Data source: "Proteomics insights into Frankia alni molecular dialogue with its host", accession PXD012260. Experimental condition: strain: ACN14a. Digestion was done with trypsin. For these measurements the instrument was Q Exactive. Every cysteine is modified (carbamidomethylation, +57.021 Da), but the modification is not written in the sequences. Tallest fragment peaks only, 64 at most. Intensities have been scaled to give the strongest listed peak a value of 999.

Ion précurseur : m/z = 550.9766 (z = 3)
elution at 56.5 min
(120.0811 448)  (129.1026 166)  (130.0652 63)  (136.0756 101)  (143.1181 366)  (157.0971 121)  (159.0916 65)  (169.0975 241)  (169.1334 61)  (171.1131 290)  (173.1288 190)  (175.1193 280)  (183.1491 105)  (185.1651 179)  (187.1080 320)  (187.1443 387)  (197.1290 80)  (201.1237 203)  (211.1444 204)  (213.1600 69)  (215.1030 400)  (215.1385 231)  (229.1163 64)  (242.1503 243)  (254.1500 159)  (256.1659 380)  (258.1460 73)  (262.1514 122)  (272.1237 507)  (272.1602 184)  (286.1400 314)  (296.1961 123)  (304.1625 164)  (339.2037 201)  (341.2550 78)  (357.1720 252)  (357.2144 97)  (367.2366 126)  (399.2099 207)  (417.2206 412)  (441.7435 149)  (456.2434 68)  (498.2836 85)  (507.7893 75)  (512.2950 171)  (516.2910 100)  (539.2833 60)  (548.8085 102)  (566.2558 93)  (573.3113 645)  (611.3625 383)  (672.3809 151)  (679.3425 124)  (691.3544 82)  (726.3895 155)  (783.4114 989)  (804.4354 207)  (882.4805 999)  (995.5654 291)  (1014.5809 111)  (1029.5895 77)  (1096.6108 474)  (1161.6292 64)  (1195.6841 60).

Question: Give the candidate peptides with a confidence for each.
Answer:
1) VDGLAVTIVGDVLHSR: high

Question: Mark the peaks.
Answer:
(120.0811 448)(n/a)  (129.1026 166)(VG-CO internal)  (130.0652 63)(n/a)  (136.0756 101)(n/a)  (143.1181 366)(GL-CO internal)  (157.0971 121)(VG internal)  (159.0916 65)(n/a)  (169.0975 241)(n/a)  (169.1334 61)(n/a)  (171.1131 290)(GL internal)  (173.1288 190)(VT-CO internal)  (175.1193 280)(y1)  (183.1491 105)(n/a)  (185.1651 179)(IV-CO internal)  (187.1080 320)(a2)  (187.1443 387)(TI-CO internal)  (197.1290 80)(TI-H2O internal)  (201.1237 203)(VT internal)  (211.1444 204)(n/a)  (213.1600 69)(IV internal)  (215.1030 400)(b2)  (215.1385 231)(TI internal)  (229.1163 64)(n/a)  (242.1503 243)(GLA internal)  (254.1500 159)(AVT-H2O internal)  (256.1659 380)(n/a)  (258.1460 73)(n/a)  (262.1514 122)(y2)  (272.1237 507)(b3)  (272.1602 184)(AVT internal)  (286.1400 314)(DGL internal)  (296.1961 123)(n/a)  (304.1625 164)(n/a)  (339.2037 201)(n/a)  (341.2550 78)(n/a)  (357.1720 252)(n/a)  (357.2144 97)(n/a)  (367.2366 126)(n/a)  (399.2099 207)(y3)  (417.2206 412)(n/a)  (441.7435 149)(y8++)  (456.2434 68)(b5)  (498.2836 85)(y9++)  (507.7893 75)(n/a)  (512.2950 171)(y4)  (516.2910 100)(n/a)  (539.2833 60)(n/a)  (548.8085 102)(y10++)  (566.2558 93)(n/a)  (573.3113 645)(n/a)  (611.3625 383)(y5)  (672.3809 151)(n/a)  (679.3425 124)(n/a)  (691.3544 82)(n/a)  (726.3895 155)(y6)  (783.4114 989)(y7)  (804.4354 207)(n/a)  (882.4805 999)(y8)  (995.5654 291)(y9)  (1014.5809 111)(n/a)  (1029.5895 77)(n/a)  (1096.6108 474)(y10)  (1161.6292 64)(n/a)  (1195.6841 60)(y11).

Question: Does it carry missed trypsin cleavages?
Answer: Zero missed sites.

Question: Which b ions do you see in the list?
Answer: b2, b3 and b5.